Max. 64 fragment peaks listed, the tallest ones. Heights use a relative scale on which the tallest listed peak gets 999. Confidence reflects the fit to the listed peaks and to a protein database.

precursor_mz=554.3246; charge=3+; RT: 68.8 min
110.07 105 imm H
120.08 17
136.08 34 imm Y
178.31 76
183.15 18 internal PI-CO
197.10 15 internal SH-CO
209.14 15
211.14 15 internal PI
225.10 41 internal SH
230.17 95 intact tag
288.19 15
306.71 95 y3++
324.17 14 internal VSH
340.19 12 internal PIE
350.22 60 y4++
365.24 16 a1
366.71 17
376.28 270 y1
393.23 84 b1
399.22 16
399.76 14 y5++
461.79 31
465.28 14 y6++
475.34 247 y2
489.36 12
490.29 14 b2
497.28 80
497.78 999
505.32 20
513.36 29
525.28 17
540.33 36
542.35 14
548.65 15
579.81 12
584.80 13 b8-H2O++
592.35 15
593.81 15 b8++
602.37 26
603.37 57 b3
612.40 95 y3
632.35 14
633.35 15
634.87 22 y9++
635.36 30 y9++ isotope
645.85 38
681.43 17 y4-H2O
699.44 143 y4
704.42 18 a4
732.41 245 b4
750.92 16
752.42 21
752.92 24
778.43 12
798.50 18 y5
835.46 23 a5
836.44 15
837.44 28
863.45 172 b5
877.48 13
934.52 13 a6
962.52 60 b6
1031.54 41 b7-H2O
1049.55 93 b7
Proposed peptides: {"[TMT6plex]-YPIEMVSHVK[TMT6plex]": "99%"}
Formula: C71[13C]8H127N15[15N]2O19S; Precursor error: +5.8 ppm; Bond coverage: 9 of 9; Neutral mass: 1659.952 Da

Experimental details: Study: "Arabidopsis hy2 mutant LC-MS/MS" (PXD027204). The sample was obtained from Arabidopsis thaliana. Conditions of this sample: strain: Col-4; material: seedlings; genotype: wild type; medium: half-strength Murashige and Skoog, 1% sucrose, agar; fraction: 5. Protease for the digest: trypsin. MS instrument: Orbitrap Fusion Lumos | fragmentation: HCD.